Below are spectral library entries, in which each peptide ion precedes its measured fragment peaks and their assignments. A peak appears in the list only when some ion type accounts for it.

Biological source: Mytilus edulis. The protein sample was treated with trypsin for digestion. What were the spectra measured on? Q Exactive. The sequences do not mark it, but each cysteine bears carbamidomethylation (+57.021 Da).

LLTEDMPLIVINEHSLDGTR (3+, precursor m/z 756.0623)
(175.119 836) = y1,(183.149 3269) = internal PL-28,(185.164 723) = internal IV-28,(187.143 350) = internal LT-28,(197.129 646) = internal LT-18,
(199.180 7134) = a2,(201.123 675) = internal SL,(203.102 1857) = internal TE-28,(211.144 3828) = internal PL,(213.087 399) = internal TE-18,
(213.159 759) = internal IV,(215.138 644) = internal LT,(227.176 3274) = b2,(228.133 670) = internal IN,(231.097 1882) = internal TE,
(245.076 734) = internal ED,(310.212 788) = b3-18,(324.227 3652) = internal PLI,(328.223 591) = b3,(333.188 5498) = y3,
(342.184 500) = internal MPL,(346.124 6567) = internal TED,(423.295 2104) = internal PLIV,(448.212 713) = y4,(554.284 594) = b5-18,
(571.287 787) = y10(2+),(620.810 657) = y11(2+),(648.333 3284) = y6,(782.425 3354) = y14(2+),(785.385 4641) = y7,
(914.442 2037) = y8,(1028.471 7012) = y9,(1141.557 7700) = y10,(1240.626 10000) = y11,(1353.716 2515) = y12,
(1466.778 777) = y13,(1563.846 4448) = y14
How sure: 99%